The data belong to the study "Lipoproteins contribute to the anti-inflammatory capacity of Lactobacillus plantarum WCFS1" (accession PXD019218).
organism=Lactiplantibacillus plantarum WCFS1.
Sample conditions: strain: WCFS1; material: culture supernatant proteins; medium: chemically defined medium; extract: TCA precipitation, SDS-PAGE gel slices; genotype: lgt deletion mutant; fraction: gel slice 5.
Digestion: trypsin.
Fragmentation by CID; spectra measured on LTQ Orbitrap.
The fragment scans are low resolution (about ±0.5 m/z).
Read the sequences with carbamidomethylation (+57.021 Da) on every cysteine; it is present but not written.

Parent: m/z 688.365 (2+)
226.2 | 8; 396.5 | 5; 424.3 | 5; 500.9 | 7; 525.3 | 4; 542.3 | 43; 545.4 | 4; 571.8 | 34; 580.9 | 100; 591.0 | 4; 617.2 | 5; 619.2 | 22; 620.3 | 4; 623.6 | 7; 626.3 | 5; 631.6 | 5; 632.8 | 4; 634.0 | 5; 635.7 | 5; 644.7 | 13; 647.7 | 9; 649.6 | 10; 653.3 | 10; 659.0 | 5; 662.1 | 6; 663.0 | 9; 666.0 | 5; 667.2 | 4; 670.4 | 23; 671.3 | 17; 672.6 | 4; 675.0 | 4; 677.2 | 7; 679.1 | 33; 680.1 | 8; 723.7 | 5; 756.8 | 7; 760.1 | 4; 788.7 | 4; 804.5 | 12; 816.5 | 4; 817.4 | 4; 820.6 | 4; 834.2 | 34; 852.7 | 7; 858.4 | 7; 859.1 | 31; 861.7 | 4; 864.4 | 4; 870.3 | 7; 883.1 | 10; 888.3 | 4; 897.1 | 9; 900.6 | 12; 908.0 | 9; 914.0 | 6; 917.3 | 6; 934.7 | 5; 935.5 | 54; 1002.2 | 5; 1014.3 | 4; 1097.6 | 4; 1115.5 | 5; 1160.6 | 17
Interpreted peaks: {"542.3": "y5", "671.3": "y6", "935.5": "y8", "1160.6": "y10", "580.9": "y10^2+", "1115.5": "b10", "653.3": "y6-18", "571.8": "y10-18^2+", "424.3": "b4-17", "1097.6": "b10-18", "679.1": "parent-18^2+"}
Candidates, best first:
* TNPKTYQ(+0.98)PALNK (85%)
* something else (15%)
Modifications: deamidation on Q7; Formula: C61H98N16O20; Backbone bonds with an ion: 5 of 11